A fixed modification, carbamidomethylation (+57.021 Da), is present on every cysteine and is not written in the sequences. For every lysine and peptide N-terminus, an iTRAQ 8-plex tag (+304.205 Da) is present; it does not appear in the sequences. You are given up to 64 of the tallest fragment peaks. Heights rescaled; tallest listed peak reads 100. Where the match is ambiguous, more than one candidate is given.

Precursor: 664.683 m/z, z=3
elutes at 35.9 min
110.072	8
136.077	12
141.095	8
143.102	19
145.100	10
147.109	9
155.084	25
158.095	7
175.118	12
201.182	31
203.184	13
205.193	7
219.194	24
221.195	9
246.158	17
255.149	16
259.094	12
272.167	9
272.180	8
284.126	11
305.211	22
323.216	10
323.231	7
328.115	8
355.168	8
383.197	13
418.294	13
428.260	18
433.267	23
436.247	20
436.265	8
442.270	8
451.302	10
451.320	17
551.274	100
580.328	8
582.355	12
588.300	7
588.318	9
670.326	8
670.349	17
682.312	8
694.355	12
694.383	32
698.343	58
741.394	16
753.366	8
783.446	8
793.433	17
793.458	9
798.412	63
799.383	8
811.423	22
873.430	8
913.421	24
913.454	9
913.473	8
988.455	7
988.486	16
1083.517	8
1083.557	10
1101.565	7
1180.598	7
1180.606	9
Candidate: MDFIPGIDGPSEGVPR picked at isotope +1 - very likely; else QFNVVLNGLDNLDAR - long shot
Modified residues: only the fixed ones
Elemental formula: C81[13C]7H139N22[15N]O27S
Residues the ladder does not order: G6-I7, P10-E12, G13-V14
Assigned peaks, assuming the first: 551.274: b2+, 798.412: y8+, 698.343: b3+, 305.211: cleaved tag, 811.423: b4+, 436.247: b1+, 428.260: y4+, 793.433: b4-H2O+, 670.349: a3+, 741.394: y7+, 255.149: y2-NH3+, 175.118: y1+, 1083.557: y11+, 913.454: y9+, 272.167: y2+, 1180.598: y12+, 158.095: y1-NH3+

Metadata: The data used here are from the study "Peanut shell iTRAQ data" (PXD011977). Species: Arachis hypogaea. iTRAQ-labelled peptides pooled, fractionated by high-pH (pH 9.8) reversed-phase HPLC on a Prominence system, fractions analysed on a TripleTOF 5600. The sample: run type: fraction series; material: shell; extract: high-pH reversed-phase peptide fraction; itraq channels: mixed treatment conditions. Cleaved with trypsin. Source instrument: TripleTOF 5600.